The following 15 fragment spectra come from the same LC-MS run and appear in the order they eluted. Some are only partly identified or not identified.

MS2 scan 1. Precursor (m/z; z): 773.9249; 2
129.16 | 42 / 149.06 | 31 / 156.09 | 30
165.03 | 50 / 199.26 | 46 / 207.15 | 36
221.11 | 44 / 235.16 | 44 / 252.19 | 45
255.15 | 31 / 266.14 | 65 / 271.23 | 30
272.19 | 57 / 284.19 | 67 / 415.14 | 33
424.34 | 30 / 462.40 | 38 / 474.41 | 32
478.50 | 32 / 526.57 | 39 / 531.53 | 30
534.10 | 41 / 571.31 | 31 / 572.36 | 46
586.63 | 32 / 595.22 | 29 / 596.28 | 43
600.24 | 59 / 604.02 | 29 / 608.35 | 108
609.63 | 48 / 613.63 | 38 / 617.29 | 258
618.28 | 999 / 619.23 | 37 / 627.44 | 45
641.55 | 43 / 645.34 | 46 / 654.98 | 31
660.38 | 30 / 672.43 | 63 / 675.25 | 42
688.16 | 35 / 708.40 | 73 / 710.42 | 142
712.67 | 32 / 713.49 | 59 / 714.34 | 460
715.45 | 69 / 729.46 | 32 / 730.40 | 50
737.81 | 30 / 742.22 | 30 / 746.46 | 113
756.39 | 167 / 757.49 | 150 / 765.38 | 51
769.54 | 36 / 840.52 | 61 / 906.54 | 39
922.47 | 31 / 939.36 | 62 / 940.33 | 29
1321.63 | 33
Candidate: LLNHYQAVPNLHK (confidence 0.90)
Theoretical neutral mass: 1545.8416 Da; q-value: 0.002; Protein match: Exostosin-like 2 (EXTL2, Q9UBQ6); Residues: 82-94; Observed mass: 1545.835 Da
Ion assignments: 284.19: y2, 608.35: y5, 906.54: y8, 604.02: y10++, 641.55: b5, 769.54: b6, 840.52: b7, 939.36: b8, 129.16: y1-H2O, 266.14: y2-H2O, 922.47: b8-NH3, 199.26: a2, 940.33: b8 iso1

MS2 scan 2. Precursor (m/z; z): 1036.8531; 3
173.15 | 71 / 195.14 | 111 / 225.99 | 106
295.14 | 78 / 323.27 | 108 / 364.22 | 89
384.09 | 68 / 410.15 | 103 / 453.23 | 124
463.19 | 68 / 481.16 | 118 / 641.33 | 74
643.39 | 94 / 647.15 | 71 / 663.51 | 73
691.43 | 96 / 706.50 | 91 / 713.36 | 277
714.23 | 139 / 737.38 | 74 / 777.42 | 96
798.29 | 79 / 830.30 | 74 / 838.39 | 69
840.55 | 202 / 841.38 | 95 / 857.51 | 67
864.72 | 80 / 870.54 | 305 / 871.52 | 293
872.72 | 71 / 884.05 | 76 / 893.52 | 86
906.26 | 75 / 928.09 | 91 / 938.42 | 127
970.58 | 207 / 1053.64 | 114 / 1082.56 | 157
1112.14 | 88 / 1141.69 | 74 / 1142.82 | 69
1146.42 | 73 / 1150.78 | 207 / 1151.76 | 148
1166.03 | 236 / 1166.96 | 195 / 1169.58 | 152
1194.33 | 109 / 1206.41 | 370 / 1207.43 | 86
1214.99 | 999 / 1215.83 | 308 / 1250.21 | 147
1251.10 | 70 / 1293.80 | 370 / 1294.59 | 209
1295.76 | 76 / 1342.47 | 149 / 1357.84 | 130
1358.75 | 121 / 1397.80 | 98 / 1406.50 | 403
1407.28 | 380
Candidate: LSPPQSAPPAGPPPRPRPPAPYIC[+57.0215]NEC[+57.0215]GK (confidence 0.90)
Theoretical neutral mass: 3107.5433 Da; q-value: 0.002; Protein match: Zinc finger protein 787 (ZNF787, Q6DD87); Residues: 45-73; Observed mass: 3107.537 Da
Ion assignments: 364.22: y3, 384.09: y6++, 830.30: y14++, 1053.64: y18++, 1166.03: y21++, 1214.99: y22++, 1250.21: y23++, 1293.80: y24++, 1357.84: y25++, 1406.50: y26++, 663.51: b7-H2O, 857.51: b9-H2O, 173.15: a2, 1169.58: a13

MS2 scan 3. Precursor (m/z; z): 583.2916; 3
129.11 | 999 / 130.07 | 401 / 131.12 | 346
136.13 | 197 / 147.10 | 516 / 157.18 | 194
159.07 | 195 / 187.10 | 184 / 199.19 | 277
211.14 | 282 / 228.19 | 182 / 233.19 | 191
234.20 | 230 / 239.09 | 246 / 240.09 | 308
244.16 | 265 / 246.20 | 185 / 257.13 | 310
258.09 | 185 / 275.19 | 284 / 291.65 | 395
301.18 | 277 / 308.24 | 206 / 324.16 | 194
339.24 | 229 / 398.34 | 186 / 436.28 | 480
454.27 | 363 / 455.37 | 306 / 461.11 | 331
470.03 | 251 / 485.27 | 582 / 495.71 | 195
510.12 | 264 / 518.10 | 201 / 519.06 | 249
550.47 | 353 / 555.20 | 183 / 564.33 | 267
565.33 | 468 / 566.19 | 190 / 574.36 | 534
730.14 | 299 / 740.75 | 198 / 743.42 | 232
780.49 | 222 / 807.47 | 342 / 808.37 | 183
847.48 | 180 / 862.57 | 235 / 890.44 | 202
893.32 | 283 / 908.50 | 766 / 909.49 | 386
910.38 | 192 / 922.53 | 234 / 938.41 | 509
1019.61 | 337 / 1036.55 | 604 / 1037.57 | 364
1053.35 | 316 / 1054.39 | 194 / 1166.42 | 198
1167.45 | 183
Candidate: LC[+57.0215]YHFGC[+57.0215]LDPPLKK (confidence 0.90)
Theoretical neutral mass: 1746.8586 Da; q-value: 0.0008; Protein match: PHD finger protein 14 (PHF14, O94880); Residues: 891-904; Observed mass: 1746.853 Da
Ion assignments: 147.10: y1, 275.19: y2, 485.27: y4, 291.65: y5++, 574.36: b4, 938.41: b7, 470.03: b7++, 1166.42: b9, 129.11: y1-H2O, 257.13: y2-H2O, 564.33: y5-H2O, 246.20: a2, 136.13: Imm-Y, 1167.45: b9 iso1

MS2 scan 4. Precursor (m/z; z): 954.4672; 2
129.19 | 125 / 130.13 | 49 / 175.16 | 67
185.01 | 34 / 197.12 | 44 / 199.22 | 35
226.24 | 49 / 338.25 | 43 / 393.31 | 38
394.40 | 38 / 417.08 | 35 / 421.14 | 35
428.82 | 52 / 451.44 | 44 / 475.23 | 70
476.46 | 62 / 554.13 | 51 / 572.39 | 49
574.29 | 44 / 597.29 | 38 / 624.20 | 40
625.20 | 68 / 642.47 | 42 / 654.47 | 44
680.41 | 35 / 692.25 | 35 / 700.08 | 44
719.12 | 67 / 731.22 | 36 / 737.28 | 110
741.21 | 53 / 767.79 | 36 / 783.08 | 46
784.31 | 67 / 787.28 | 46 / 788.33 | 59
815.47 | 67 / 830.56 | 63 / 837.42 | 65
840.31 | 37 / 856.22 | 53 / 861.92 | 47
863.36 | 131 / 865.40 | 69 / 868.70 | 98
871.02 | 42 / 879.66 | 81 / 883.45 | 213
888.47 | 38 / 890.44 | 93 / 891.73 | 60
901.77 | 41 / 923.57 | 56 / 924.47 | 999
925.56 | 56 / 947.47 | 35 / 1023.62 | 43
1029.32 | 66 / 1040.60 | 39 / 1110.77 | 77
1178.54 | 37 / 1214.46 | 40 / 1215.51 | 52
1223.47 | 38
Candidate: IGHFEFHGDHALLC[+57.0215]VR (confidence 0.90)
Theoretical neutral mass: 1906.9261 Da; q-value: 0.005; Protein match: Integral membrane protein GPR180 (GPR180, Q86V85); Residues: 42-57; Observed mass: 1906.920 Da
Ion assignments: 175.16: y1, 868.70: y7, 642.47: y5-H2O

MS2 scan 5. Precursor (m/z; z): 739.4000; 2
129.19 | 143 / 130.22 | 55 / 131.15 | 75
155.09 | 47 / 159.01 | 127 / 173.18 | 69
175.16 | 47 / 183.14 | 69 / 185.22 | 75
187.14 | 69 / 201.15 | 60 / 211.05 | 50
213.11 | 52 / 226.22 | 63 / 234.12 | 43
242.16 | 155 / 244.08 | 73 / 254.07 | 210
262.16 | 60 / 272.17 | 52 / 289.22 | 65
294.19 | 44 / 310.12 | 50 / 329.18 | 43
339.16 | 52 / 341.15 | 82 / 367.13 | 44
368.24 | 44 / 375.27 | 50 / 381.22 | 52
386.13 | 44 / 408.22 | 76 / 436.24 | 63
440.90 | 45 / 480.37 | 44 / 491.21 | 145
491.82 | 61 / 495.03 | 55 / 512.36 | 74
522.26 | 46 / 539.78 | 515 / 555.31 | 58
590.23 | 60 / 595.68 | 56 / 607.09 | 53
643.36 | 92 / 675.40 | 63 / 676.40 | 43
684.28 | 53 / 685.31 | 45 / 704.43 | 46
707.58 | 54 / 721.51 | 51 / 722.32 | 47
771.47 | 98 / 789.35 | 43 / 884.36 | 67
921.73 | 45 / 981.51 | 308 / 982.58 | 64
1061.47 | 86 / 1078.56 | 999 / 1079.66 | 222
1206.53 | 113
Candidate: ASLQPPLQMHLSR (confidence 0.99)
Theoretical neutral mass: 1476.7871 Da; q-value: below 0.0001; Protein match: Tudor domain-containing protein 7 (TDRD7, Q8NHU6); Residues: 193-205; Observed mass: 1476.785 Da
Ion assignments: 175.16: y1, 262.16: y2, 375.27: y3, 512.36: y4, 643.36: y5, 771.47: y6, 884.36: y7, 981.51: y8, 491.21: y8++, 1078.56: y9, 539.78: y9++, 1206.53: y10, 159.01: b2, 272.17: b3, 707.58: b7, 1061.47: y9-NH3, 254.07: b3-H2O, 480.37: b5-NH3, 131.15: a2, 982.58: y8 iso1, 1079.66: y9 iso1

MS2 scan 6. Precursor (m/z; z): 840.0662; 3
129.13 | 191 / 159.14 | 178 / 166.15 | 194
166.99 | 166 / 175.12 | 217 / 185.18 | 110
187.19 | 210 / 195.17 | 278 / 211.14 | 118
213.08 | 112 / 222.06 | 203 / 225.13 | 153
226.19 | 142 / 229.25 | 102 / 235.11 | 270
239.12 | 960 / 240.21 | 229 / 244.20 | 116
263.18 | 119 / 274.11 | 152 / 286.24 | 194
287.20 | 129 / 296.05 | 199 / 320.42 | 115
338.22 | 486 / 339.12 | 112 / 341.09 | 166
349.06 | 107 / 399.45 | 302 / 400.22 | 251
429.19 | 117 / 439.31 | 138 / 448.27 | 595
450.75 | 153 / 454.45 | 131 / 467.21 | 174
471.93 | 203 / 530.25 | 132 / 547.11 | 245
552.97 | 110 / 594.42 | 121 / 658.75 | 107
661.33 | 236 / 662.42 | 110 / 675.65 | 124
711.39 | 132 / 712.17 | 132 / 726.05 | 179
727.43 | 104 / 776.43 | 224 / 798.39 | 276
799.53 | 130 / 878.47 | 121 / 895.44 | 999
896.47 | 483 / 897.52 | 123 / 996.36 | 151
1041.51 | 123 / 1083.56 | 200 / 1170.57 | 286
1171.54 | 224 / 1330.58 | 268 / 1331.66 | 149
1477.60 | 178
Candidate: THVEKDFIAFC[+57.0215]SSTPHNVSWR (confidence 0.99)
Theoretical neutral mass: 2517.1859 Da; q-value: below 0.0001; Protein match: Caspase-4 (CASP4, P49662); Residues: 294-314; Observed mass: 2517.177 Da
Ion assignments: 175.12: y1, 448.27: y3, 274.11: y4++, 661.33: y5, 798.39: y6, 399.45: y6++, 895.44: y7, 996.36: y8, 1083.56: y9, 1170.57: y10, 1330.58: y11, 1477.60: y12, 239.12: b2, 338.22: b3, 467.21: b4, 429.19: b7++, 1041.51: b9, 530.25: y4-NH3, 878.47: y7-NH3, 211.14: a2, 159.14: Imm-W, 662.42: y5 iso1, 799.53: y6 iso1, 896.47: y7 iso1, 1171.54: y10 iso1, 1331.66: y11 iso1

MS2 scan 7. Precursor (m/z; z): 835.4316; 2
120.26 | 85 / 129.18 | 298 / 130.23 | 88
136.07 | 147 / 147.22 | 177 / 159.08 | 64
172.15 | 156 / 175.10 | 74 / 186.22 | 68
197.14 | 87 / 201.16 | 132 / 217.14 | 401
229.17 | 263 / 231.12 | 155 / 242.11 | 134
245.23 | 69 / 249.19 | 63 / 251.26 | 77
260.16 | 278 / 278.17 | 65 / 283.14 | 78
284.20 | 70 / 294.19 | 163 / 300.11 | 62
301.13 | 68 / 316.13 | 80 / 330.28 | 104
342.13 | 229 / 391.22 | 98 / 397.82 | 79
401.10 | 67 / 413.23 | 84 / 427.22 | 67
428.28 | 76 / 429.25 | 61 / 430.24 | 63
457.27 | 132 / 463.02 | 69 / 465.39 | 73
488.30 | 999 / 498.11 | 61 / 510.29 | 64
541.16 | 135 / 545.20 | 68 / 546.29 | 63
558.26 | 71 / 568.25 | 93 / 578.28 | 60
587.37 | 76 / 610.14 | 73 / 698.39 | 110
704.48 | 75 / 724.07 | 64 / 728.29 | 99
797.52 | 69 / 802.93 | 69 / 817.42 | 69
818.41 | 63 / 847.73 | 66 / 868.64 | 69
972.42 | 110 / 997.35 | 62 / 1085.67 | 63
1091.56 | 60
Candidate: MIQGDKEAVLQYFK (confidence 0.99)
Theoretical neutral mass: 1668.8545 Da; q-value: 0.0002; Observed mass: 1668.849 Da
Ion assignments: 147.22: y1, 294.19: y2, 457.27: y3, 698.39: y5, 797.52: y6, 868.64: y7, 245.23: b2, 430.24: b4, 545.20: b5, 972.42: b9, 1085.67: b10, 129.18: y1-H2O, 568.25: y4-NH3, 413.23: b4-NH3, 217.14: a2, 120.26: Imm-F, 136.07: Imm-Y

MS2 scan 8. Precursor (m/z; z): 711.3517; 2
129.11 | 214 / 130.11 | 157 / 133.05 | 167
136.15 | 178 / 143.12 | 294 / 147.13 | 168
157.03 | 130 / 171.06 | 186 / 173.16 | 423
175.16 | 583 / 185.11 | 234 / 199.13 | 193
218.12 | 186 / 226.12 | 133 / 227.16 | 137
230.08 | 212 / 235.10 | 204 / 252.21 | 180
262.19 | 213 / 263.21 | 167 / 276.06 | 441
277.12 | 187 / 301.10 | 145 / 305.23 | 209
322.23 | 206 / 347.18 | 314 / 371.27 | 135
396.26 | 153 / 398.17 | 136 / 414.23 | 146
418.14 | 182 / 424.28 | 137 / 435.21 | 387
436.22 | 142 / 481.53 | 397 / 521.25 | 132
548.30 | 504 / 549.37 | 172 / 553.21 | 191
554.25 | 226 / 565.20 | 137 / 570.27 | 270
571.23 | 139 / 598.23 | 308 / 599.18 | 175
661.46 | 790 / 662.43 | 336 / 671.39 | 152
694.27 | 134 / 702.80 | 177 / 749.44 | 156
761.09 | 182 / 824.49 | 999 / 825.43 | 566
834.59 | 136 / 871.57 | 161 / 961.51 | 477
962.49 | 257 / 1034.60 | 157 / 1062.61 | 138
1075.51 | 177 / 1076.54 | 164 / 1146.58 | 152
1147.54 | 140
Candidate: C[+57.0215]DANHYIILFR (confidence 0.99)
Theoretical neutral mass: 1420.6922 Da; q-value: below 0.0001; Protein match: Calmodulin-regulated spectrin-associated protein 1 (CAMSAP1, Q5T5Y3); Residues: 1507-1517; Observed mass: 1420.689 Da
Ion assignments: 175.16: y1, 322.23: y2, 435.21: y3, 548.30: y4, 661.46: y5, 824.49: y6, 961.51: y7, 481.53: y7++, 1075.51: y8, 1146.58: y9, 276.06: b2, 347.18: b3, 598.23: b5, 157.03: y1-H2O, 133.05: a1, 136.15: Imm-Y, 436.22: y3 iso1, 549.37: y4 iso1, 662.43: y5 iso1, 825.43: y6 iso1, 962.49: y7 iso1, 1147.54: y9 iso1

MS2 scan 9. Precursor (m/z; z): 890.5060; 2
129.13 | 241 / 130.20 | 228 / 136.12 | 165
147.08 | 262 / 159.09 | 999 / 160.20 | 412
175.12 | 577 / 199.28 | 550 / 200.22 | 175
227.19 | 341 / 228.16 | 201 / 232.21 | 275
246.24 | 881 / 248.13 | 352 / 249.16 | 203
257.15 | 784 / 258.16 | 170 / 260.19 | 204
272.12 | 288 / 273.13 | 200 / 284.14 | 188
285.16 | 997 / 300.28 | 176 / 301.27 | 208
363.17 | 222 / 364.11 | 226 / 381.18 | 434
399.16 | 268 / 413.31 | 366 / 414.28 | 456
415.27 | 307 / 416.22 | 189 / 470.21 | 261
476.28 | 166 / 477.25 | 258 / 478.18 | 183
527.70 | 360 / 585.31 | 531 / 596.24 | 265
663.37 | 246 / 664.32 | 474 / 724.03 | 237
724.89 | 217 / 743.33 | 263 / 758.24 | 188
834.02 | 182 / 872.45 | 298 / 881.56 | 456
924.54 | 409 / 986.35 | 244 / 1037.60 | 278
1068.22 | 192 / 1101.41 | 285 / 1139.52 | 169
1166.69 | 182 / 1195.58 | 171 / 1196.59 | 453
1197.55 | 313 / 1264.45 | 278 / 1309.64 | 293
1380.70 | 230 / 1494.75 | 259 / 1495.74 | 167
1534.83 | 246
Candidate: LGIGGAQELSLRPLEAR (confidence 0.90)
Theoretical neutral mass: 1779.0003 Da; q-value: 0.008; Protein match: Phostensin (PPP1R18, Q6NYC8); Residues: 154-170; Observed mass: 1778.997 Da
Ion assignments: 175.12: y1, 246.24: y2, 585.31: y5, 527.70: y9++, 834.02: y16++, 284.14: b3, 1195.58: b12, 1534.83: b15, 470.21: y4-H2O, 1037.60: y9-NH3, 1166.69: y10-NH3, 881.56: parent-H2O++

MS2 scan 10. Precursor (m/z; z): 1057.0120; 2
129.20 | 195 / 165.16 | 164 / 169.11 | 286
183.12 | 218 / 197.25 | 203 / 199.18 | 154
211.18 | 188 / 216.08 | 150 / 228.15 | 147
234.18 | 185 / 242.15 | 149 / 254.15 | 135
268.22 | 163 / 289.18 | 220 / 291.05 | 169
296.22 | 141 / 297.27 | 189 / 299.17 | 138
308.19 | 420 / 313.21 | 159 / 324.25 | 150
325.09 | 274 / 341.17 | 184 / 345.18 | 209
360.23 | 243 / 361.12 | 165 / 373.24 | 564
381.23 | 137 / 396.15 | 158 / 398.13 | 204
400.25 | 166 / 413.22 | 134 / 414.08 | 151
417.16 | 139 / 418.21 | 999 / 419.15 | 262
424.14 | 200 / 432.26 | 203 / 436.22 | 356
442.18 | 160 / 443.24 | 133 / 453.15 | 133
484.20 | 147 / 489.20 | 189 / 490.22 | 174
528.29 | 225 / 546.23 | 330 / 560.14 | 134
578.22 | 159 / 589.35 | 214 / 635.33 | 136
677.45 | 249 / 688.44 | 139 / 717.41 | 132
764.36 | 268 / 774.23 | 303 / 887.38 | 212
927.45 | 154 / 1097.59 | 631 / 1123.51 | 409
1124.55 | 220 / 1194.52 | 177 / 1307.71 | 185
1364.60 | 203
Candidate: VGSTDAGIAFAPVYSMGAPSSK (confidence 0.90)
Theoretical neutral mass: 2112.0198 Da; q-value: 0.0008; Protein match: Probable JmjC domain-containing histone demethylation protein 2C (JMJD1C, Q15652); Residues: 2079-2100; Observed mass: 2112.009 Da
Ion assignments: 234.18: y2, 418.21: y4, 489.20: y5, 546.23: y6, 677.45: y7, 764.36: y8, 927.45: y9, 1123.51: y11, 1194.52: y12, 345.18: b4, 400.25: y4-H2O, 528.29: y6-H2O, 442.18: b5-H2O, 432.26: a5, 129.20: a2 or y1-H2O, 216.08: a3 or y2-H2O, 419.15: y4 iso1, 1124.55: y11 iso1

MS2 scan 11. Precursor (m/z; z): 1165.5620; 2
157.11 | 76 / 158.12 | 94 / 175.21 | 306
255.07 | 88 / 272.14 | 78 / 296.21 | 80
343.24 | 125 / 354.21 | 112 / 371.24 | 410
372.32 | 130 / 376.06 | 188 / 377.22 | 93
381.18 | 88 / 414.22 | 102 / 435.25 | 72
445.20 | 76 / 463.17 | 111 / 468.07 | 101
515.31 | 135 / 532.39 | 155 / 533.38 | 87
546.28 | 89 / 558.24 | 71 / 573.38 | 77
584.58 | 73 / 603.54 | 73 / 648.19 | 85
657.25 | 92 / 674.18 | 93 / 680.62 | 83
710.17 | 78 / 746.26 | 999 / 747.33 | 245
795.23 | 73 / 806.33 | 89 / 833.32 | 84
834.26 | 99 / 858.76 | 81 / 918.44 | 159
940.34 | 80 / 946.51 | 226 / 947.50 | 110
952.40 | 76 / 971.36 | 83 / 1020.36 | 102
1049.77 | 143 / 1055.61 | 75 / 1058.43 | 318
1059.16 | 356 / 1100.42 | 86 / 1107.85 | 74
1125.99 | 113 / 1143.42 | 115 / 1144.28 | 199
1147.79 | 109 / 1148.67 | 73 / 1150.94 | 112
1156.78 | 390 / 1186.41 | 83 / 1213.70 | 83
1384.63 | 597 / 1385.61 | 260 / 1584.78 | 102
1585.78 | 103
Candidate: VDRPYDSLPTSQTC[+57.0215]FFQLR (confidence 0.99)
Theoretical neutral mass: 2329.1161 Da; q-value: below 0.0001; Protein match: Probable E3 ubiquitin-protein ligase HERC1 (HERC1, Q15751); Residues: 4798-4816; Observed mass: 2329.109 Da
Ion assignments: 175.21: y1, 710.17: y5, 971.36: y7, 1186.41: y9, 1384.63: y11, 1584.78: y13, 1058.43: y17++, 371.24: b3, 468.07: b4, 746.26: b6, 833.32: b7, 946.51: b8, 680.62: b12++, 157.11: y1-H2O, 158.12: y1-NH3, 546.28: y4-NH3, 354.21: b3-NH3, 1213.70: b11-H2O, 343.24: a3, 603.54: a5, 918.44: a8, 1156.78: parent-H2O++, 372.32: b3 iso1, 747.33: b6 iso1, 947.50: b8 iso1, 1385.61: y11 iso1, 1585.78: y13 iso1

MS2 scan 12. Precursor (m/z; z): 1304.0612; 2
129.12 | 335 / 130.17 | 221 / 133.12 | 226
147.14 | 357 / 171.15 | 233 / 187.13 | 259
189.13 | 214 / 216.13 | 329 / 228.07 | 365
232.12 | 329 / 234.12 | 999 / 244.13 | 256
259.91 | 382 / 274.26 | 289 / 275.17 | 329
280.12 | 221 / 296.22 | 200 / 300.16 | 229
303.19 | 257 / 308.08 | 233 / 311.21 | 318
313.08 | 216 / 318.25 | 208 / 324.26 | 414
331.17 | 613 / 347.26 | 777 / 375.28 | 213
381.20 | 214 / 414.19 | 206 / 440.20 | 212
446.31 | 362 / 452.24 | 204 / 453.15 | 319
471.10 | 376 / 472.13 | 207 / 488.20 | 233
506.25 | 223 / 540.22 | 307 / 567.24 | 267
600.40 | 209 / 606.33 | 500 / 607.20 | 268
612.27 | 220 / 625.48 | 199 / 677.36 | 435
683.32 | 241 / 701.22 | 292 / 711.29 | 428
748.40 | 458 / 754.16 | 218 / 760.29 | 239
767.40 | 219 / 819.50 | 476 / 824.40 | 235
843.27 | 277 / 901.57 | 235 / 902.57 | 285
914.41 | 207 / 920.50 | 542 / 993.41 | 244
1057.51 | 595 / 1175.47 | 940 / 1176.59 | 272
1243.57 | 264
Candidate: TSGEGGC[+57.0215]FYEFEWHTAAAC[+57.0215]VLSK (confidence 0.99)
Theoretical neutral mass: 2606.1206 Da; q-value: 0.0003; Protein match: Cation-independent mannose-6-phosphate receptor (IGF2R, P11717); Residues: 599-621; Observed mass: 2606.108 Da
Ion assignments: 147.14: y1, 234.12: y2, 347.26: y3, 446.31: y4, 606.33: y5, 677.36: y6, 748.40: y7, 819.50: y8, 920.50: y9, 1057.51: y10, 1243.57: y11, 760.29: y13++, 189.13: b2, 375.28: b4, 129.12: y1-H2O, 902.57: y9-H2O, 171.15: b2-H2O, 228.07: b3-H2O, 414.19: b5-H2O, 471.10: b6-H2O

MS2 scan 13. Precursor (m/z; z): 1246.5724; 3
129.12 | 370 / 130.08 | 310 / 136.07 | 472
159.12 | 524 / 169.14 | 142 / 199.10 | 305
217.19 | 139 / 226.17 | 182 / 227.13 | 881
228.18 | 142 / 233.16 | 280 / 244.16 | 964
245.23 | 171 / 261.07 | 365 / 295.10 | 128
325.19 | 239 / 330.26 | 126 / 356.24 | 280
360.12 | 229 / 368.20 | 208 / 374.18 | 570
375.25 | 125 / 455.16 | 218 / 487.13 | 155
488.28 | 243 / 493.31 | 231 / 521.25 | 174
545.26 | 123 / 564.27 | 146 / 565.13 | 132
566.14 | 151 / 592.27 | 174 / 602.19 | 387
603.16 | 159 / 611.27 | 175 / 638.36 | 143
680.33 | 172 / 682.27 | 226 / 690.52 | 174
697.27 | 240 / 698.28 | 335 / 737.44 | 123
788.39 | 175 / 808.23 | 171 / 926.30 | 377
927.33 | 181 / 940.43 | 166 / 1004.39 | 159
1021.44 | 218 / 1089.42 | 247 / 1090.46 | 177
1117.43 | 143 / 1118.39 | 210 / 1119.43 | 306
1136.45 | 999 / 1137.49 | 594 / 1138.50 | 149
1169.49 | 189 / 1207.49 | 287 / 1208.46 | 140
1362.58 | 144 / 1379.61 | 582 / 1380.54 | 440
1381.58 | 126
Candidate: YPVKPEEMDWSELYPEFFAPLTQNQSHDDPK (confidence 0.90)
Theoretical neutral mass: 3736.7032 Da; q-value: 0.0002; Protein match: tRNA (guanine-N(7)-)-methyltransferase (METTL1, Q9UBP6); Residues: 37-67; Observed mass: 3736.695 Da
Ion assignments: 244.16: y2, 611.27: y5, 698.28: y6, 940.43: y8, 1169.49: y10, 1379.61: y12, 690.52: y12++, 261.07: b2, 360.12: b3, 488.28: b4, 1089.42: b9, 545.26: b9++, 638.36: b10++, 1362.58: b11, 682.27: b11++, 129.12: y1-H2O, 226.17: y2-H2O, 227.13: y2-NH3, 680.33: y6-H2O, 808.23: y7-H2O, 697.27: b6-NH3, 233.16: a2, 136.07: Imm-Y, 159.12: Imm-W, 1090.46: b9 iso1, 1380.54: y12 iso1

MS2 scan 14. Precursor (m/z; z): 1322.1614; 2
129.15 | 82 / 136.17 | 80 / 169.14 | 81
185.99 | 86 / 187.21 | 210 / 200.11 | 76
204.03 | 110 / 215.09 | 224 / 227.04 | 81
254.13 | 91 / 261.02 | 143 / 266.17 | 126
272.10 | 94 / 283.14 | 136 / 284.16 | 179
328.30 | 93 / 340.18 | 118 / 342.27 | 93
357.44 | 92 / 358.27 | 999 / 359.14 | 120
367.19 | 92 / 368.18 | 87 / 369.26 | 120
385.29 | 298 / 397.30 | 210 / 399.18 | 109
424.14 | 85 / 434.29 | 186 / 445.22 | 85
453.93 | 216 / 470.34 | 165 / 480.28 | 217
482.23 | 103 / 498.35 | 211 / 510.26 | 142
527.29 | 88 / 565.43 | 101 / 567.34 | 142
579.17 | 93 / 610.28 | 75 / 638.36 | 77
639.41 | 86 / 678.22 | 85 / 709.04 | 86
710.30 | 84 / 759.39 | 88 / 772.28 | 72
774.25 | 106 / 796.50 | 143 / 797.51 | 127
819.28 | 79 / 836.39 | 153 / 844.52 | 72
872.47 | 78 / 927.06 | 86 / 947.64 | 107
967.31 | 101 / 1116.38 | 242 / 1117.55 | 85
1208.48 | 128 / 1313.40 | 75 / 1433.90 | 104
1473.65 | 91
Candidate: TLLGIIDC[+57.0215]VQGPPAMLQAYEDPGGK (confidence 0.90)
Theoretical neutral mass: 2642.3084 Da; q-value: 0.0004; Protein match: Inositol 1,4,5-trisphosphate-gated calcium channel ITPR3 (ITPR3, Q14573); Residues: 887-911; Observed mass: 2642.308 Da
Ion assignments: 204.03: y2, 261.02: y3, 358.27: y4, 836.39: y8, 1208.48: y11, 1473.65: y14, 215.09: b2, 328.30: b3, 385.29: b4, 498.35: b5, 129.15: y1-H2O, 185.99: y2-H2O, 340.18: y4-H2O, 819.28: y8-NH3, 367.19: b4-H2O, 480.28: b5-H2O, 187.21: a2, 470.34: a5, 1313.40: parent-H2O++, 136.17: Imm-Y, 359.14: y4 iso1

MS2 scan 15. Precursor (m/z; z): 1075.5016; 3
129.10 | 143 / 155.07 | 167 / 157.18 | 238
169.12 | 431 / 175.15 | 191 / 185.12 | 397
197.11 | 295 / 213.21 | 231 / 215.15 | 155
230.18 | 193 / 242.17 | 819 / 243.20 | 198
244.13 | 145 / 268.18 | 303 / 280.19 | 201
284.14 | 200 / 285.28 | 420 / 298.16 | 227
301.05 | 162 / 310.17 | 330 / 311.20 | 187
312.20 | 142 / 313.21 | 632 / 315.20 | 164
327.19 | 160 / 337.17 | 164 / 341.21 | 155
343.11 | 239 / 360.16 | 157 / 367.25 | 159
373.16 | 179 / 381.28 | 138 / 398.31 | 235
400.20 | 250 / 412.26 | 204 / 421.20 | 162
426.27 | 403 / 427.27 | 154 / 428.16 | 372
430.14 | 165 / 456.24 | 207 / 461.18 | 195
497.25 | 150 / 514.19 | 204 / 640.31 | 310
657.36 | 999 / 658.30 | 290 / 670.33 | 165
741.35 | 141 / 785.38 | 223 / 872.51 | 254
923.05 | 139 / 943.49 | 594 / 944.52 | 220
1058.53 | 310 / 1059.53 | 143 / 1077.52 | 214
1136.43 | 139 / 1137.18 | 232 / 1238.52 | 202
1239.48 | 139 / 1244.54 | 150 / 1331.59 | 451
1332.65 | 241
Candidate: MQYLHC[+57.0215]C[+57.0215]LQIAPNQEGMVQAGGQGHGLAR (confidence 0.55)
Observed mass: 3223.483 Da
Ion assignments: 175.15: y1, 670.33: y14++, 337.17: b5++, 497.25: b7++, 1244.54: b22++, 157.18: y1-H2O, 341.21: y3-H2O, 242.17: b2-H2O, 398.31: y4-H2O or y8++

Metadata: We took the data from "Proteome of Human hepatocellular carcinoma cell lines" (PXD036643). The analysed material came from Homo sapiens. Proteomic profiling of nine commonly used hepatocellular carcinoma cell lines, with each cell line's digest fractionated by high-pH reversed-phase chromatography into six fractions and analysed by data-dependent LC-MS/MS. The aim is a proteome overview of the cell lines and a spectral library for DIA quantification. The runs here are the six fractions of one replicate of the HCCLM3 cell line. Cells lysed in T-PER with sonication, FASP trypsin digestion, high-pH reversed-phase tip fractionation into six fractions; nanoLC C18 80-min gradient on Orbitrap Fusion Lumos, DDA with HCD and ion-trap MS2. The sample: run type: fraction series; strain: HCCLM3; material: cultured cells; health: hepatocellular carcinoma; medium: DMEM with 10% fetal bovine serum; extract: whole-cell lysate tryptic peptides, high-pH reversed-phase fractionated; fraction: 6. Protease: trypsin. Fragmentation | HCD. MS2 resolution: low (0.5 m/z tolerance).